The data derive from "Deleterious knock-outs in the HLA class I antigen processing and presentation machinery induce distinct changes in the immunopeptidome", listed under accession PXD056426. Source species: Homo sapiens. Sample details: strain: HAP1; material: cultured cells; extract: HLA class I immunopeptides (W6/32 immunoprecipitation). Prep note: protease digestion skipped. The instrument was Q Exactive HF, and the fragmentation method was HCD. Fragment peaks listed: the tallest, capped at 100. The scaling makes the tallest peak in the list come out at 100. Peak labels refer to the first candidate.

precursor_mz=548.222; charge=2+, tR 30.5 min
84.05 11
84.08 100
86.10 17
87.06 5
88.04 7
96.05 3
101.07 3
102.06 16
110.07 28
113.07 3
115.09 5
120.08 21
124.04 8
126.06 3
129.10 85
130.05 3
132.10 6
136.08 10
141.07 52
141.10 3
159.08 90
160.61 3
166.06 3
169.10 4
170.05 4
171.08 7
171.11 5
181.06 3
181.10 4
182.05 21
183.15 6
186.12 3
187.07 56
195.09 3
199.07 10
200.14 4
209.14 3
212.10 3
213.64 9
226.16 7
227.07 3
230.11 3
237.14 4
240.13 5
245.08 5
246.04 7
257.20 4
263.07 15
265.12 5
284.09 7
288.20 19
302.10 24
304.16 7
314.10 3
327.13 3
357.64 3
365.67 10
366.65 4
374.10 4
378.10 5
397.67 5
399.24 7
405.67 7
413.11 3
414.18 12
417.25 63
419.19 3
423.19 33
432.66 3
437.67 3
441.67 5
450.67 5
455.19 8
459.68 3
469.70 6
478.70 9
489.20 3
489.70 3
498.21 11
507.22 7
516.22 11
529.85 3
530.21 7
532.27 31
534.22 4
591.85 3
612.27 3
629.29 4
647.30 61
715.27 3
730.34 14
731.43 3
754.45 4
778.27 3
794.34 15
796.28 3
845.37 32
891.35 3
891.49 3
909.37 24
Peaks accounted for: 132.10 [y1 +L], 288.20 [y2 +R], 417.25 [y3 +E], 532.27 [y4 +D], 647.30 [y5 +D], 794.34 [y6 +M(ox)], 397.67 [y6^2], 909.37 [y7 +D], 455.19 [y7^2], 187.07 [b2 +GE], 302.10 [b3 +D], 399.24 [y3-H2O], 629.29 [y5-H2O], 730.34 [y6-CH4SO], 365.67 [y6-CH4SO^2], 845.37 [y7-CH4SO], 891.35 [y7-H2O], 423.19 [y7-CH4SO^2], 284.09 [b3-H2O], 159.08 [a2], 516.22 [precursor-CH4SO^2], 378.10 [internal-DM(ox)D], 84.05 [imm. E-H2O], 86.10 [imm. L/I], 88.04 [imm. D], 102.06 [imm. E]
Interpretation: GEDM(ox)DDERL
Probability: 99%
Modified residues: oxidation on M4
Molecular formula: C41H66N12O21S
Intensity explained: 48%
Observed mass: 1094.429 Da
Order not fixed by the main ion series: G1-E2